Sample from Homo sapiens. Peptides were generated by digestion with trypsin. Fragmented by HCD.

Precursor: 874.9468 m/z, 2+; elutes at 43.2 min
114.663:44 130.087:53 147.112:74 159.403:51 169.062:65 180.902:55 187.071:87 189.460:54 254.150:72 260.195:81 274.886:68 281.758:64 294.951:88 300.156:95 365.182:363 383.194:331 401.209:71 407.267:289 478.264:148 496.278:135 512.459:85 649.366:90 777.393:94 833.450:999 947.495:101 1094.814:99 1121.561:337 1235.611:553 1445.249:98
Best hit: EGITLNSSNPSGNAFLK
Confidence: firm
Mods: none | Elemental formula: C75H121N21O27 | Calculated monoisotopic mass: 1747.8741 Da | Cleavages seen: 11 of 16 | Protein match: Glutamyl aminopeptidase (ENPEP, Q07075) | Taxon: Homo sapiens | Observed mass: 1747.879 Da
Marked peaks:
y8 833.450
y12 1235.611
y11 1121.561
b4-H2O 383.194
y3 407.267
b5-H2O 496.278
y9 947.495
b3 300.156
y6 649.366
b2 187.071
y2 260.195
y1 147.112
b4 401.209
b2-H2O 169.062
y1-NH3 130.087